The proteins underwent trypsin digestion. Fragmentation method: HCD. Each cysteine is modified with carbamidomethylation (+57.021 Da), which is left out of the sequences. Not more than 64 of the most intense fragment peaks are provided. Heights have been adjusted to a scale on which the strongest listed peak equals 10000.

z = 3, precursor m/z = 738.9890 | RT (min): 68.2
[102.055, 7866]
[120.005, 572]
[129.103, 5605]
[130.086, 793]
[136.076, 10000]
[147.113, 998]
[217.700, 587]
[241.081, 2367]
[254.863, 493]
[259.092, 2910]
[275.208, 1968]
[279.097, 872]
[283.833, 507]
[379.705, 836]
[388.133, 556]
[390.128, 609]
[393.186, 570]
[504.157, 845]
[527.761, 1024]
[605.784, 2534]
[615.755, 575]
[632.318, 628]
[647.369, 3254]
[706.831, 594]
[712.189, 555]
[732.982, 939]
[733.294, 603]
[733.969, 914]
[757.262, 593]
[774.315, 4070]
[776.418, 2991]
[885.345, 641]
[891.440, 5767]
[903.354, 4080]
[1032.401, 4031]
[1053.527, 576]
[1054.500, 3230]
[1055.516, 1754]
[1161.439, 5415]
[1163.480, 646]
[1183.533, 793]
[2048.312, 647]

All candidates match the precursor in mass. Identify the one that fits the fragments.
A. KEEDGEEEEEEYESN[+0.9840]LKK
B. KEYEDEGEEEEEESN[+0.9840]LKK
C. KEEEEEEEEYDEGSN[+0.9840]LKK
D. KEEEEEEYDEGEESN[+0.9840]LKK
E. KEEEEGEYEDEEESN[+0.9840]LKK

C
Matched b and y ions by option: 2 for A, 2 for B, 12 for C, 4 for D and 2 for E.

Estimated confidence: near certain, 99%
Peak labels: 102.055 is immonium E | 129.103 is y1-H2O | 130.086 is y1-NH3 | 136.076 is immonium Y | 147.113 is y1 | 241.081 is int(EE-H2O) | 259.092 is int(EE) | 275.208 is y2 | 279.097 is int(YD) | 379.705 is y7-H2O^2 | 388.133 is int(EEE) | 527.761 is y9^2 | 647.369 is y6 | 732.982 is precursor-H2O^3 | 774.315 is b6 | 776.418 is y7 | 885.345 is b7-H2O | 891.440 is y8 | 903.354 is b7 | 1032.401 is b8 | 1054.500 is y9 | 1161.439 is b9 | 1183.533 is y10